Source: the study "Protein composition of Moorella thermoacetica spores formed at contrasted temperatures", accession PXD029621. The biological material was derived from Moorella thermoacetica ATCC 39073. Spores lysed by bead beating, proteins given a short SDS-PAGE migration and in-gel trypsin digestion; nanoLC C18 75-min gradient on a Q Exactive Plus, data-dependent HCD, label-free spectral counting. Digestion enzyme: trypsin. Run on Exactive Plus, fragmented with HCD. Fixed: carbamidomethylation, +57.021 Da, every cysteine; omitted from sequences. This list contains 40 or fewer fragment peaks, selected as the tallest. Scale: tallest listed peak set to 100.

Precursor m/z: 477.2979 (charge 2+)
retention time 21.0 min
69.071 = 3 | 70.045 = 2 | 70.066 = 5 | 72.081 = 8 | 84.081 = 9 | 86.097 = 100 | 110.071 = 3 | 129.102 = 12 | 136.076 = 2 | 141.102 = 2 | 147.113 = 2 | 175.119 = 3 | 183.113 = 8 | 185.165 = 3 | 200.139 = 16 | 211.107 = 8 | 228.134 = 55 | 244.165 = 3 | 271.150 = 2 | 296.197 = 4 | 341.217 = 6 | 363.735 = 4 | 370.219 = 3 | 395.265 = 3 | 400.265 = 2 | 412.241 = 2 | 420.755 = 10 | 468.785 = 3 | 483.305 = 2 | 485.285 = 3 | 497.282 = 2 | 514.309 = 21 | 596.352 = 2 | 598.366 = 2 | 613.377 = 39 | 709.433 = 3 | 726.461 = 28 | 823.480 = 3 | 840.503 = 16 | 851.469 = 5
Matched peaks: 147.113 = y1; 244.165 = y2; 400.265 = y3; 514.309 = y4; 613.377 = y5; 726.461 = y6; 363.735 = y6++; 840.503 = y7; 420.755 = y7++; 228.134 = b2; 341.217 = b3; 129.102 = y1-H2O; 497.282 = y4-NH3; 596.352 = y5-NH3; 709.433 = y6-NH3; 823.480 = y7-NH3; 412.241 = y7-NH3++; 211.107 = b2-NH3; 200.139 = a2; 468.785 = p-NH3++; 271.150 = int(NR); 370.219 = int(VNR); 483.305 = int(IVNR); 70.066 = imm(P); 72.081 = imm(V); 84.081 = imm(K-NH3); 86.097 = imm(L/I)
Leading candidate: INIVNRPK
Reliability: 0.99
Formula: C42H76N14O11; Intensity explained: 90%; Bond coverage: 7 of 7; Order taken from the database: none